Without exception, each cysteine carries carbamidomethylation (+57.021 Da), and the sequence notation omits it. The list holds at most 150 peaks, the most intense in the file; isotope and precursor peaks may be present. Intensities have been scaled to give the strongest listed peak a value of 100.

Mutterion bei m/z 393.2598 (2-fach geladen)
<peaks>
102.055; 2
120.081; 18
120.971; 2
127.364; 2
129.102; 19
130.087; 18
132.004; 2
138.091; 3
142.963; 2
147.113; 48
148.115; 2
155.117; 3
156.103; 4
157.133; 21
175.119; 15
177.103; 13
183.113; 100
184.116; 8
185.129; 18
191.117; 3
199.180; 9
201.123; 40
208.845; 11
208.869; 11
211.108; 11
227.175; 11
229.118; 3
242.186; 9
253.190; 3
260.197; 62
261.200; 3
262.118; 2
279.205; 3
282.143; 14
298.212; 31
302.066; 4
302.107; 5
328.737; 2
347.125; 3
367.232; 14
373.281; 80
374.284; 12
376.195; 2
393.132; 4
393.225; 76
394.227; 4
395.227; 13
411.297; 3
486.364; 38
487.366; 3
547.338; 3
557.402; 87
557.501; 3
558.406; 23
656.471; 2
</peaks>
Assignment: EVALLLK (65%); EVALLIK (35%)
Leucine and isoleucine cannot be told apart here.
What each peak is, assuming the first: 147.11 [y1], 260.20 [y2], 373.28 [y3], 486.36 [y4], 557.40 [y5], 279.21 [y5^2], 656.47 [y6], 328.74 [y6^2], 229.12 [b2], 129.10 [y1-18], 130.09 [y1-17], 242.19 [y2-18], 211.11 [b2-18], 282.14 [b3-18], 395.23 [b4-18], 102.06 [a1], 201.12 [a2], 157.13 [internal-AL-28], 185.13 [internal-AL], 199.18 [internal-LL-28], 227.18 [internal-LL], 298.21 [internal-ALL], 411.30 [internal-ALLL], 148.12 [y1 13C], 261.20 [y2 13C], 374.28 [y3 13C], 487.37 [y4 13C], 558.41 [y5 13C]

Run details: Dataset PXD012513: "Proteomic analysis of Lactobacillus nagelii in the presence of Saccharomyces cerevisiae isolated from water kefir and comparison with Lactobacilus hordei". Sample conditions: organism: Liquorilactobacillus hordei; strain: TMW 1.1822; material: whole culture cells; treatment: none (single culture); time: 10 hour; medium: water kefir medium. Digestion of the proteins employed trypsin. Data were collected with HCD fragmentation on Q Exactive HF.